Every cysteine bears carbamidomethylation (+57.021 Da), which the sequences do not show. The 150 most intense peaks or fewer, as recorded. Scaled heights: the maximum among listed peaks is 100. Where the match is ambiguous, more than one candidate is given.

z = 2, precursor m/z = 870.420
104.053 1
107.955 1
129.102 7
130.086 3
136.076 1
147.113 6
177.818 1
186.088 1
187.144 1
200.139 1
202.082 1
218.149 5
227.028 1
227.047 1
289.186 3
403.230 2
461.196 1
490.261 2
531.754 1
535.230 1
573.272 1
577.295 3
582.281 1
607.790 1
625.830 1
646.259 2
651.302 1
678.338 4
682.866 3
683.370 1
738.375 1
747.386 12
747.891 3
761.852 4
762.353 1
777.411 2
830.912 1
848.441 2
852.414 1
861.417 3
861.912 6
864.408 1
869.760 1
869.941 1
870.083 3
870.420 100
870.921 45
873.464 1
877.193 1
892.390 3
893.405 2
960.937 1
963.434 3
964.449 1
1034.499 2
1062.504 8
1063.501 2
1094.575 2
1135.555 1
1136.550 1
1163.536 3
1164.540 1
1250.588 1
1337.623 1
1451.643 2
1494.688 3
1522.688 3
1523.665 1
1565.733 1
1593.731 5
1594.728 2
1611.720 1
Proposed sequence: MDENRFVAVTSSNAAK (near certain, 99%)
Modified residues: none
Monoisotopic mass: 1738.8308 Da
Explained intensity: 90%
Bond coverage: 12 of 15
Organism: Homo sapiens
Marked peaks:
y1 +K 147.113
y2 +A 218.149
y3 +A 289.186
y4 +N 403.230
y5 +S 490.261
y6 +S 577.295
y7 +T 678.338
y8 +V 777.411
y9 +A 848.441
y11 +FV 1094.575
y13++ +NR 682.866
y14++ +E 747.386
b5 646.259
b7 +FV 892.390
b8 +A 963.434
b9 +V 1062.504
b9++ 531.754
b10 +T 1163.536
b10++ 582.281
b11 +S 1250.588
b12 +S 1337.623
b13 +N 1451.643
b14 +A 1522.688
b14++ 761.852
b15 +A 1593.731
y1-H2O 129.102
y1-NH3 130.086
y2-H2O 200.139
y14-H2O++ 738.375
b10-H2O++ 573.272
a10 1135.555
a15 1565.733
prec-H2O++ 861.417
prec-NH3++ 861.912
prec++ 870.420
int NA 186.088
int SN 202.082
imm. M 104.053
y13++ M+1 683.370
y14++ M+1 747.891
b14++ M+1 762.353
prec++ M+1 870.921
b9 M+1 1063.501
a10 M+1 1136.550
b10 M+1 1164.540
b15 M+1 1594.728

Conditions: The sample under study is from Homo sapiens. The sample: material: brain; extract: sarkosyl-insoluble fraction; method: label-free LC-MS/MS, Q Exactive Plus. The protease used was trypsin. The spectra were recorded with HCD fragmentation.